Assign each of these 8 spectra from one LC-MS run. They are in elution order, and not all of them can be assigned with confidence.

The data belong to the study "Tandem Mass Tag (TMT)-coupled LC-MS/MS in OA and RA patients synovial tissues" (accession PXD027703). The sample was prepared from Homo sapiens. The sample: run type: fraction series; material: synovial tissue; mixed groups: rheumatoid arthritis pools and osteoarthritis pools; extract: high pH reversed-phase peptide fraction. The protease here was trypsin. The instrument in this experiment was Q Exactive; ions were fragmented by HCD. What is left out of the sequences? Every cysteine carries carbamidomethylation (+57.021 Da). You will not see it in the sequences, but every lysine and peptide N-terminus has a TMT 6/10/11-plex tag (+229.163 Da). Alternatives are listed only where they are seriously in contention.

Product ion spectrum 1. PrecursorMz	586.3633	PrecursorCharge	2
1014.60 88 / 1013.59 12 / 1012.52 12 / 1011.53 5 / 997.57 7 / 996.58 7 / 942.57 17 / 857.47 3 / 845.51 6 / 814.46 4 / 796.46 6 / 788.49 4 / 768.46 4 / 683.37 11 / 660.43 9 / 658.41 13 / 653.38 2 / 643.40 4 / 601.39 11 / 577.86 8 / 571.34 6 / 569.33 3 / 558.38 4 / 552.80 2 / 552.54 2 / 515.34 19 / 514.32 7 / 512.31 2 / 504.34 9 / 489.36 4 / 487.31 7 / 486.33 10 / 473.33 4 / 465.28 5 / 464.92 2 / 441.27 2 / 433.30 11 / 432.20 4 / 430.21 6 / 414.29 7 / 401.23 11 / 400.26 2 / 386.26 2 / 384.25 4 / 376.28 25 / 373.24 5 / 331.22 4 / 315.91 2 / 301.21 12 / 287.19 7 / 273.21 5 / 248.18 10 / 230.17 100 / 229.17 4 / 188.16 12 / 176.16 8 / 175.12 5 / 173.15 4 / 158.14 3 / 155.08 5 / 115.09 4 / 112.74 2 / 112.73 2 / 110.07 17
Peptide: GNIGPAGK
ID confidence: firm
Intensity explained: 40%; Protein's organism: Homo sapiens
Annotation:
- intact tag, 230.17
- b1, 287.19
- a2, 373.24
- y1, 376.28
- b2, 401.23
- y2, 433.30
- a3, 486.33
- y3-NH3, 487.31
- y3, 504.34
- b3, 514.32
- b4, 571.34
- precursor-NH3++, 577.86
- y4, 601.39
- y5, 658.41
- a7, 768.46
- b7, 796.46

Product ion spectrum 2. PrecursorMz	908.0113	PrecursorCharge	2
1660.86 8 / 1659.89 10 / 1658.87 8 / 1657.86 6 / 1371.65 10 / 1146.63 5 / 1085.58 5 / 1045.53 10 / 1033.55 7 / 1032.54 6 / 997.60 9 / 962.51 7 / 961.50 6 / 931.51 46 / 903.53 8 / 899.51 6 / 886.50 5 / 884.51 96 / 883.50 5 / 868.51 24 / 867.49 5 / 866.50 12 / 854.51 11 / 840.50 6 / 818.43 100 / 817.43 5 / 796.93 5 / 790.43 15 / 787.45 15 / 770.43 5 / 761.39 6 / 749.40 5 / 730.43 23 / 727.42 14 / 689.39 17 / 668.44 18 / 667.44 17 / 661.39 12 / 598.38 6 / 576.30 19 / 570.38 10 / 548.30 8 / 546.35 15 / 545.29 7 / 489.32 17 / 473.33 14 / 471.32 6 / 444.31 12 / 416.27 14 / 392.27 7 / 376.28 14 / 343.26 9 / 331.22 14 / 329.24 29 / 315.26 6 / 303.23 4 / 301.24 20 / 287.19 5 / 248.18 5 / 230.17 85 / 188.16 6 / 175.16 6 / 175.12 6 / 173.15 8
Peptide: VSCLEIPGPSGP(ox)K
ID confidence: fair
Annotation:
- intact tag, 230.17
- a1, 301.24
- b1, 329.24
- y1, 376.28
- b2, 416.27
- y2-H2O, 471.32
- y2, 489.32
- y3, 546.35
- a3, 548.30
- b3, 576.30
- a4, 661.39
- b4, 689.39
- y5, 730.43
- y6-NH3, 770.43
- y6, 787.45
- a5, 790.43
- b5, 818.43
- y7-H2O, 866.50
- y7, 884.51
- precursor-NH3++, 899.51
- b6, 931.51
- y8, 997.60
- b8, 1085.58

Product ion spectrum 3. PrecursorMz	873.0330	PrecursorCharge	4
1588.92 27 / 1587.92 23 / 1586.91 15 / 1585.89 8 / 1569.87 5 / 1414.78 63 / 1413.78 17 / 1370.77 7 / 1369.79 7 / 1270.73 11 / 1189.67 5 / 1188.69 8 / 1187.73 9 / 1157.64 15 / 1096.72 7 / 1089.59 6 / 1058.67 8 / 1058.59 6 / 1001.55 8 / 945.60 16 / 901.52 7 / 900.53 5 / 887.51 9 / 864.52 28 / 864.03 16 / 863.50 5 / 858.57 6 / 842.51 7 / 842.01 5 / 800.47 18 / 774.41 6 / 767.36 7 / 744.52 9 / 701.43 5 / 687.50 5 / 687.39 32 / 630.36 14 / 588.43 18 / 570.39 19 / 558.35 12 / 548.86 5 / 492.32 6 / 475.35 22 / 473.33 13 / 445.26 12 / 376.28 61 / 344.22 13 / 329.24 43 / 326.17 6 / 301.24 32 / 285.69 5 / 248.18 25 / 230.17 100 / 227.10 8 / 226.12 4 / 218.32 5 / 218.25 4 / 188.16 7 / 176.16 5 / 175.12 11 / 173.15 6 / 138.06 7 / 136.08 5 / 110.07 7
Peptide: KVPEAIPPKPESPPPEVPEVLPPK selected as M+1
ID confidence: tentative
Annotation:
- intact tag, 230.17
- y3++, 285.69
- y1, 376.28
- y2, 473.33
- b5++, 492.32
- b6++, 548.86
- y3, 570.39
- b6, 1096.72

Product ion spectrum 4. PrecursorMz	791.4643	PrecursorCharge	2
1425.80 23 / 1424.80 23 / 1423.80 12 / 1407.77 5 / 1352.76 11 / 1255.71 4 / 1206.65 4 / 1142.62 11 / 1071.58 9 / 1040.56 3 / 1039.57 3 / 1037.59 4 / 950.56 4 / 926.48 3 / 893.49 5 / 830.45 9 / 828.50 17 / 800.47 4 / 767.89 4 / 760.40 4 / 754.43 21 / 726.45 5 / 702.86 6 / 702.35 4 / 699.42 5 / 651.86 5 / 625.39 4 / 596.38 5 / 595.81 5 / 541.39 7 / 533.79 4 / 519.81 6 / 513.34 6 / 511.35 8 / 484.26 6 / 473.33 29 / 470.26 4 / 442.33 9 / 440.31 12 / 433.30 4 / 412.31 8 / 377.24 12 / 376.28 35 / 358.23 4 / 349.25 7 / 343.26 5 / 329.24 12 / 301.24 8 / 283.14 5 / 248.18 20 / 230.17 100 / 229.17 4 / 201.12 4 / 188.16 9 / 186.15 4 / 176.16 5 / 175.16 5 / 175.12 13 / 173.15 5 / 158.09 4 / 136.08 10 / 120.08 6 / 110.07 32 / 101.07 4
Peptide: PLAGGEPVSLGSLR
ID confidence: firm
Intensity explained: 34%; Protein's organism: Homo sapiens
Annotation:
- y1-NH3, 158.09
- y1, 175.12
- intact tag, 230.17
- a2, 412.31
- b2, 440.31
- b3, 511.35
- b5, 625.39
- b6, 754.43
- y8, 828.50
- b8, 950.56
- b9, 1037.59
- y11, 1071.58
- y12, 1142.62
- y13, 1255.71

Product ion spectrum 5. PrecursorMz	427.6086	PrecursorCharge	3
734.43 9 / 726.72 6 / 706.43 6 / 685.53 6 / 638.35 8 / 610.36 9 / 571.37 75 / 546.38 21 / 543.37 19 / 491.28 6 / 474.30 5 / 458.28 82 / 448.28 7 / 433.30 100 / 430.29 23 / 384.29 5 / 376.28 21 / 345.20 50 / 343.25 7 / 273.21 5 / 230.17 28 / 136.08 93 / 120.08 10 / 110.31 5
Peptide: DLLYIGK selected as M+1
ID confidence: firm
Intensity explained: 87%; Protein's organism: Homo sapiens
Annotation:
- Y immonium, 136.08
- intact tag, 230.17
- b1, 345.20
- y1, 376.28
- a2, 430.29
- y2, 433.30
- b2, 458.28
- a3, 543.37
- y3, 546.38
- b3, 571.37
- a4, 706.43
- b4, 734.43

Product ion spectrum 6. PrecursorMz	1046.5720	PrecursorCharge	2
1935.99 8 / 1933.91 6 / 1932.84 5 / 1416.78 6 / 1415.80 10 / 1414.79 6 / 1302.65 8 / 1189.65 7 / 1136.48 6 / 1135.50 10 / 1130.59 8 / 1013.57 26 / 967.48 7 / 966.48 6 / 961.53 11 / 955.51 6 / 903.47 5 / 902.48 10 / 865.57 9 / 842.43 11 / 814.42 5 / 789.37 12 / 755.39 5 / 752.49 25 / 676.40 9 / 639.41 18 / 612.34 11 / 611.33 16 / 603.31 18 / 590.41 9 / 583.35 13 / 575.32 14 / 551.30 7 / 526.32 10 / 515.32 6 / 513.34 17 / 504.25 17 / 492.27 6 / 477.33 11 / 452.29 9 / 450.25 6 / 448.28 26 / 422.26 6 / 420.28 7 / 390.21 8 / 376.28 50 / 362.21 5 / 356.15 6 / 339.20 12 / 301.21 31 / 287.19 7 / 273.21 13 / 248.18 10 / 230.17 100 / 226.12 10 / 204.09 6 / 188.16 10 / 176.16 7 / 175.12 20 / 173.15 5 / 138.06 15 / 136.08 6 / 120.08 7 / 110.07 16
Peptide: CNVWILDGDLYHK selected as M+1
ID confidence: good
Intensity explained: 38%
Annotation:
- H immonium, 110.07
- Y immonium, 136.08
- intact tag, 230.17
- a1, 362.21
- y1, 376.28
- b1, 390.21
- b2, 504.25
- y2, 513.34
- a3, 575.32
- b3, 603.31
- y3, 676.40
- b5, 902.48
- y6, 961.53
- b7, 1130.59
- y8, 1189.65
- b9, 1302.65

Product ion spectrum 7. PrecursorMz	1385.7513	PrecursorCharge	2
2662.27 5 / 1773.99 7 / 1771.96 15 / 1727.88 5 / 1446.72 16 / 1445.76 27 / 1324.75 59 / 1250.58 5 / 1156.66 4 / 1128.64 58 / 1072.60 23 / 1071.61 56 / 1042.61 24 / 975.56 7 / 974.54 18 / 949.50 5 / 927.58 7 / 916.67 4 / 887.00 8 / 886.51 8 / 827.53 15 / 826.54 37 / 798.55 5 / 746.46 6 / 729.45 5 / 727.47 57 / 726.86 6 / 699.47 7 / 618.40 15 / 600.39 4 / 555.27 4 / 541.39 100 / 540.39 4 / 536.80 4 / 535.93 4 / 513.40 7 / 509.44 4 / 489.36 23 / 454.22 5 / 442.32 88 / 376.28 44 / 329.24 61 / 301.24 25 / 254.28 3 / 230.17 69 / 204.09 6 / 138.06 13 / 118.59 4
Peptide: VLVWVTDGGSSDPVGPPMQELK selected as M+1
ID confidence: firm
Intensity explained: 82%; Protein's organism: Homo sapiens
Annotation:
- intact tag, 230.17
- a1, 301.24
- b1, 329.24
- y1, 376.28
- b2, 442.32
- internal PPMQ, 454.22
- y2, 489.36
- a3, 513.40
- b3, 541.39
- y3-H2O, 600.39
- y3, 618.40
- a4, 699.47
- b4, 727.47
- y4, 746.46
- a5, 798.55
- b5, 826.54
- b6, 927.58
- y6, 974.54
- b7, 1042.61
- y7, 1071.61
- y8, 1128.64
- b9, 1156.66
- y10, 1324.75
- b12, 1445.76
- y15, 1727.88

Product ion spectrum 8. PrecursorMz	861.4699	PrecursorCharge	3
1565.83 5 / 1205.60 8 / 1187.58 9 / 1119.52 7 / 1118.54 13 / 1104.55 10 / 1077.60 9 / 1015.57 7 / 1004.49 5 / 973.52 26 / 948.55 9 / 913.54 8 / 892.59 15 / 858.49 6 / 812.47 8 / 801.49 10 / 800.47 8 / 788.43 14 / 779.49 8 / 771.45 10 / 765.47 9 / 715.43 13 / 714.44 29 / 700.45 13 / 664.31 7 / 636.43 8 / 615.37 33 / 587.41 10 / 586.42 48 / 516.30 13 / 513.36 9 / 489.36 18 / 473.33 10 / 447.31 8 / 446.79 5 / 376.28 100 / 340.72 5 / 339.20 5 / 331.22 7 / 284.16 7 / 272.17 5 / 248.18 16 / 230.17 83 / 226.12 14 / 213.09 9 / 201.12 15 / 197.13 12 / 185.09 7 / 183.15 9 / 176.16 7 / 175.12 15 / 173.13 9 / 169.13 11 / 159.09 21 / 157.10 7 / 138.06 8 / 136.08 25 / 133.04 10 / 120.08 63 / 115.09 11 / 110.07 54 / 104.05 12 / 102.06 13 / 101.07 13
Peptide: GTQVVGSDMTVTVEFTNPLK selected as M+1
ID confidence: firm
Intensity explained: 56%; Protein's organism: Homo sapiens
Annotation:
- Q immonium, 101.07
- E immonium, 102.06
- M immonium, 104.05
- F immonium, 120.08
- internal VG, 157.10
- internal TV-CO, 173.13
- internal TV, 201.12
- intact tag, 230.17
- y1, 376.28
- y2, 489.36
- b3, 516.30
- y3, 586.42
- b4, 615.37
- y4, 700.45
- b5, 714.44
- b6, 771.45
- y5, 801.49
- b7, 858.49
- b8, 973.52
- y7, 1077.60
- b9, 1104.55
- b10-H2O, 1187.58
- b10, 1205.60